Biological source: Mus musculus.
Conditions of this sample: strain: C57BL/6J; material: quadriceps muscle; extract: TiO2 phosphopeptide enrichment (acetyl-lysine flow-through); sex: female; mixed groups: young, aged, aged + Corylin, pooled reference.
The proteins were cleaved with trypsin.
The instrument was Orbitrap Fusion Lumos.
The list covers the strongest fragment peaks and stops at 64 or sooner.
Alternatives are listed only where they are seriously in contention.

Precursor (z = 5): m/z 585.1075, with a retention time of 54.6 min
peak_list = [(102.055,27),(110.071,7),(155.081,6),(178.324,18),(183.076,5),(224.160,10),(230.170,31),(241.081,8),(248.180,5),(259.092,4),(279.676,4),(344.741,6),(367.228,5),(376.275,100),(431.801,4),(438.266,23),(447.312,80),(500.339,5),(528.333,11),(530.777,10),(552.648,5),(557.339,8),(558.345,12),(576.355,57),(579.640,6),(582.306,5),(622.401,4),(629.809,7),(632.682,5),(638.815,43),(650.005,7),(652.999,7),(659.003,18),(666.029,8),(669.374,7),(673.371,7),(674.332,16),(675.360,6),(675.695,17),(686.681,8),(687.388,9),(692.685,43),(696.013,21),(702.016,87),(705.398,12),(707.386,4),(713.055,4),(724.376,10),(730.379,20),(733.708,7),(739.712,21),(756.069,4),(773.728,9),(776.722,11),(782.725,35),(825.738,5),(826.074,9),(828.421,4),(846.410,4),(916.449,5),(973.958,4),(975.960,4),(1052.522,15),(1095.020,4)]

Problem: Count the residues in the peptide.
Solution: The peptide has 18 residues.

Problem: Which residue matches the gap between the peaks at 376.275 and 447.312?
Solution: The observed gap, 71.037, agrees with the residue mass of alanine (A), 71.037.

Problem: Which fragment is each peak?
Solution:
m/z 376.28: y1
m/z 447.31: y2
m/z 224.16: y2++
m/z 576.36: y3
m/z 705.40: y4
m/z 344.74: b2++
m/z 530.78: b4++
m/z 638.82: b6++
m/z 674.33: b7++
m/z 582.31: b10+++
m/z 659.00: b12+++
m/z 1052.52: b13++
m/z 702.02: b13+++
m/z 739.71: b14+++
m/z 782.73: b15+++
m/z 825.74: b16+++
m/z 558.35: y3-H2O
m/z 279.68: y3-H2O++
m/z 687.39: y4-H2O
m/z 629.81: b6-H2O++
m/z 241.08: int(EE-H2O)
m/z 259.09: int(EE)
m/z 102.06: Imm-E
m/z 230.17: intact tag
m/z 826.07: b16+++ iso1

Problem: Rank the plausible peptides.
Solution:
  (tmt)-TK(tmt)Y(ph)ETDAIQRTEELEEAK(tmt): very likely, 95%

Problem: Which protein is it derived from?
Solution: Myosin-2 (Myh2, G3UW82), residues 1380 to 1397; it is shared, with other genes numbering 7.

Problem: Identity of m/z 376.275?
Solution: The identity of the m/z 376.275 peak is y1: the last residue (K), charge 1+.

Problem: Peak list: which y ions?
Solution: y1, y2, y3 and y4.

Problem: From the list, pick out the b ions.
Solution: b2, b4, b6, b7, b10, b12, b13, b14, b15 and b16.